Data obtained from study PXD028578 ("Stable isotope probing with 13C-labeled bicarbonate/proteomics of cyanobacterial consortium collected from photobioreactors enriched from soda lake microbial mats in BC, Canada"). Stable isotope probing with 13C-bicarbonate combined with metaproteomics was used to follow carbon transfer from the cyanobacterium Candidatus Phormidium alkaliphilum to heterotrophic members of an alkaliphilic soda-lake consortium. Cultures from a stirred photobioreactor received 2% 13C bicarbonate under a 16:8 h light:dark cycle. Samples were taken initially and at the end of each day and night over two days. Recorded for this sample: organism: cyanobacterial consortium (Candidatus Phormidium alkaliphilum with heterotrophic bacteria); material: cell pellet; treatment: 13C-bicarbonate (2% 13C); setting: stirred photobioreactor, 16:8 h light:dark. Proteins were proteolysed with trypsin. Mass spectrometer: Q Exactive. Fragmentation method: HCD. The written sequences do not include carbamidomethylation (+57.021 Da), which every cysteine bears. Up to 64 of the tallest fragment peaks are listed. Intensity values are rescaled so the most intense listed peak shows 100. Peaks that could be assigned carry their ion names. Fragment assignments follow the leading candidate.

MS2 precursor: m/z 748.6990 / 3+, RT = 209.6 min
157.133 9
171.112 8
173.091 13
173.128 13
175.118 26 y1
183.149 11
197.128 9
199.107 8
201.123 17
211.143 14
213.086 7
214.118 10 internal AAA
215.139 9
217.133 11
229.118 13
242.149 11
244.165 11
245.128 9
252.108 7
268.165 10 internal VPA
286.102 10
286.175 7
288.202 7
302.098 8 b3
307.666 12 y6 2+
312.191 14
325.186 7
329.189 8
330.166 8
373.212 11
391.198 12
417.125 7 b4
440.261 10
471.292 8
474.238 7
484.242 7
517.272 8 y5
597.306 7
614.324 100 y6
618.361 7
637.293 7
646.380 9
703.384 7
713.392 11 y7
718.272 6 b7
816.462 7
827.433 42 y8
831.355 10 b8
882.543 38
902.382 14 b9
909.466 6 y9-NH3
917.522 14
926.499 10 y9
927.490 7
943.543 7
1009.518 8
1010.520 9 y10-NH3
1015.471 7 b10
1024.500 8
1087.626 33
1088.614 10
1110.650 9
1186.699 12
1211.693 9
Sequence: N(deam)GEDVAMLAISDTVNVPAAAER - strong
Modified residues: deamidation on N1
Elemental formula: C93H154N26O36S
Theoretical neutral mass: 2243.0740 Da
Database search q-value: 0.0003